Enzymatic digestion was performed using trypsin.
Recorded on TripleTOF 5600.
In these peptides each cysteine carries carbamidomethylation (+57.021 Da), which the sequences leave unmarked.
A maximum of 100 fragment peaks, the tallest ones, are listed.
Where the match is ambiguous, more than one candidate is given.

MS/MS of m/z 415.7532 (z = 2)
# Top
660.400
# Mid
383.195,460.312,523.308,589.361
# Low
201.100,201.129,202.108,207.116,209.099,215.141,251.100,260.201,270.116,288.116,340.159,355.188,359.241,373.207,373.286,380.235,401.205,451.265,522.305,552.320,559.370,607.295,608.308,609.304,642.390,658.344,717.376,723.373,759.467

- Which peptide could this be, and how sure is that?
    AVAESLLK 99%

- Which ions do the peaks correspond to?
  {"260.201": "y2", "373.286": "y3", "380.235": "y7(2+)", "401.205": "int AESL", "460.312": "y4", "589.361": "y5", "642.390": "y6-H2O", "660.400": "y6", "759.467": "y7"}

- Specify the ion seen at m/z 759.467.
  The identity of the m/z 759.467 peak is y7: the last 7 residues (VAESLLK), charge 1+.

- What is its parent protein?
  15-hydroxyprostaglandin dehydrogenase (GSONMT00013600001, A0A060XYP2), residues 20 to 27 (not unique: other genes encoding it, 3).

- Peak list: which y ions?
  y2, y3, y4, y5, y6 and y7.